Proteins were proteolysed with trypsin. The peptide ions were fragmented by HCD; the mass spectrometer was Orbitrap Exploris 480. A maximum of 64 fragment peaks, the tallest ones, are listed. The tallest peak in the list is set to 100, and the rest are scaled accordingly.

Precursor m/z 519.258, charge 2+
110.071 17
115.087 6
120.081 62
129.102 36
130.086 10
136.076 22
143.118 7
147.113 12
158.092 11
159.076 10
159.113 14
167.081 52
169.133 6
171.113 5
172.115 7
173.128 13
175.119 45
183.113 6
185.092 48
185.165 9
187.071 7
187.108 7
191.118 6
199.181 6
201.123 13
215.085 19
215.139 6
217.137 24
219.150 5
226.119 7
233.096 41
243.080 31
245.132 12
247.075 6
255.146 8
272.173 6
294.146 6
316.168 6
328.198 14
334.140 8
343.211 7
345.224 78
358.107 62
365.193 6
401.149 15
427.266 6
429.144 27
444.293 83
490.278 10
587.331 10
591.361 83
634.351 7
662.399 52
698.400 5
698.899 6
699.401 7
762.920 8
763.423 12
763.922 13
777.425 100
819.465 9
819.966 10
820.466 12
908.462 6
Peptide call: EMDAFVGIR (confidence 0.99)
PTMs: none; Chemical formula: C45H72N12O14S; Theoretical neutral mass: 1036.5012 Da; Explained intensity: 59%; Cleavages seen: 7 of 8; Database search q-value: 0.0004; Observed mass: 1036.501 Da
Fragment annotation: 120.081 -> imm F, 143.118 -> GI-CO internal, 158.092 -> y_1-NH3, 159.076 -> DA-CO internal, 171.113 -> GI internal, 175.119 -> y_1, 187.071 -> DA internal, 233.096 -> a_2, 243.080 -> b_2-H2O, 247.075 -> MD internal, 328.198 -> y_3-NH3, 334.140 -> DAF internal, 345.224 -> y_3, 358.107 -> b_3-H2O, 427.266 -> y_4-NH3, 429.144 -> b_4-H2O, 444.293 -> y_4, 591.361 -> y_5, 662.399 -> y_6, 777.425 -> y_7, 908.462 -> y_8